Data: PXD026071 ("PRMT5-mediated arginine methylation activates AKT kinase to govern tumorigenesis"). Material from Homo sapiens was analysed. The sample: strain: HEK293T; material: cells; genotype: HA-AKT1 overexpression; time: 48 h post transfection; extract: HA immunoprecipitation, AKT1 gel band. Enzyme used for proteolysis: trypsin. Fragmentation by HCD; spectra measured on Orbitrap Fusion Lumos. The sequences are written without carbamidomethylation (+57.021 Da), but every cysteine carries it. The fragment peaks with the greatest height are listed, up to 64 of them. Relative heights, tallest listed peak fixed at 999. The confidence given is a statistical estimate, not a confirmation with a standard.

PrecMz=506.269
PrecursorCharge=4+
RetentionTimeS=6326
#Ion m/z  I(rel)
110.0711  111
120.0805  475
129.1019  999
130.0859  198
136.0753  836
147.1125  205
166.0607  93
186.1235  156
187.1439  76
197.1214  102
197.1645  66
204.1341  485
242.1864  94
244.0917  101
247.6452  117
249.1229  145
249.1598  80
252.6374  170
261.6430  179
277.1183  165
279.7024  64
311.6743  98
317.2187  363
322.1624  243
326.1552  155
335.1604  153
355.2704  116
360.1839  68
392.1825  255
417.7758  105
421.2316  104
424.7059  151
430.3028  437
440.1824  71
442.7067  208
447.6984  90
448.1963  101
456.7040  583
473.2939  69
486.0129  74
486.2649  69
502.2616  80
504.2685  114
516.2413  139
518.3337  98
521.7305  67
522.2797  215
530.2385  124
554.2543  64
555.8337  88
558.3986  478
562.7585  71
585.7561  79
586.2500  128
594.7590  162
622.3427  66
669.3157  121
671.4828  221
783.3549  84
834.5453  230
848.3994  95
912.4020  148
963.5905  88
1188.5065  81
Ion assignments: 147.1125 is y_1 +K, 204.1341 is y_2 +G, 317.2187 is y_3 +L, 430.3028 is y_4 +L, 558.3986 is y_5 +K, 279.7024 is y_5++, 671.4828 is y_6 +L, 834.5453 is y_7 +Y, 417.7758 is y_7++, 963.5905 is y_8 +E, 555.8337 is y_9++ +F, 166.0607 is b_1 +(+27.99)-H, 322.1624 is b_2 +R, 421.2316 is b_3 +V, 522.2797 is b_4 +T, 261.6430 is b_4++, 669.3157 is b_5 +M(+15.99), 335.1604 is b_5++, 783.3549 is b_6 +N, 392.1825 is b_6++, 912.4020 is b_7 +E, 456.7040 is b_7++, 530.2385 is b_8++ +F, 1188.5065 is b_9 +E, 594.7590 is b_9++, 129.1019 is y_1-H2O, 130.0859 is y_1-NH3, 186.1235 is y_2-H2O, 473.2939 is y_8-H2O++, 504.2685 is b_4-H2O, 252.6374 is b_4-H2O++, 326.1552 is b_5-H2O++, 848.3994 is b_7-CH4SO, 447.6984 is b_7-H2O++, 585.7561 is b_9-H2O++, 586.2500 is b_9-NH3++, 242.1864 is internal LK, 244.0917 is internal NE, 249.1229 is internal EF-CO, 277.1183 is internal EF, 355.2704 is internal LKL, 440.1824 is internal FEY, 518.3337 is internal YLKL, 110.0711 is immonium H, 120.0805 is immonium F, 136.0753 is immonium Y, 448.1963 is b_7-H2O++ M+1
Proposed peptides:
- (+27.99)-HRVTM(+15.99)NEFEYLKLLGK, probability 90%
Modified residues: formylation on the N-terminus and oxidation on M5
Molecular formula: C91H144N24O26S
Source protein: RAC-alpha serine/threonine-protein kinase (AKT1, P31749)
Organism: Homo sapiens
Observed mass: 2021.047 Da